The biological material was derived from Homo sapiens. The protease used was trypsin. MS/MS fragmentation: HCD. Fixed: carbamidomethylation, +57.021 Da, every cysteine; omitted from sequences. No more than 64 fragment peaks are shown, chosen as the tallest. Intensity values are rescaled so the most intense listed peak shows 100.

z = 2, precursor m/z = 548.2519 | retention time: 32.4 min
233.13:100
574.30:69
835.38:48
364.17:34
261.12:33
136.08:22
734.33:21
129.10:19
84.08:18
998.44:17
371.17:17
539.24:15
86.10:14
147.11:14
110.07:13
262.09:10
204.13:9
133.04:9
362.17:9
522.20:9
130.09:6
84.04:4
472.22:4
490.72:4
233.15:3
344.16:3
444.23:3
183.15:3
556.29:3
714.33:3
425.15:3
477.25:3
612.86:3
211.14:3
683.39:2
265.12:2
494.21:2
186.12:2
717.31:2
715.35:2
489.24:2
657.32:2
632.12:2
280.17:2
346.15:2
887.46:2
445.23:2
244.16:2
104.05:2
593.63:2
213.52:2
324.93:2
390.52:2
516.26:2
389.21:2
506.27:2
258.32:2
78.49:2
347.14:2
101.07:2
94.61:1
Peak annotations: y1 = 147.11 | y2 = 204.13 | y3 = 364.17 | y4 = 477.25 | y5 = 574.30 | y6 = 734.33 | y7 = 835.38 | y8 = 998.44 | b2 = 261.12 | b3 = 362.17 | b4 = 522.20 | y1-H2O = 129.10 | y1-NH3 = 130.09 | y2-H2O = 186.12 | y3-H2O = 346.15 | y3-NH3 = 347.14 | y6-NH3 = 717.31 | y8-H2O²⁺ = 490.72 | b3-H2O = 344.16 | b6-H2O = 714.33 | a2 = 233.13 | a4 = 494.21 | precursor-H2O²⁺ = 539.24 | internal-PL-CO = 183.15 | internal-PL = 211.14 | internal-TC = 262.09 | internal-YT = 265.12 | internal-CPL = 371.17 | internal-YTC = 425.15 | internal-TCPL = 472.22 | Imm-K-NH3 = 84.08 | Imm-L/I = 86.10 | Imm-C(cam) = 133.04 | Imm-Y = 136.08
Leading candidate: PYTCPLCGK - very high
Modified residues: only the fixed ones
Monoisotopic mass: 1094.4889 Da
Error: +0.3 ppm
Matched intensity: 88%
Bonds covered: 8 of 8
Taxon: Homo sapiens
Precursor neutral mass: 1094.489 Da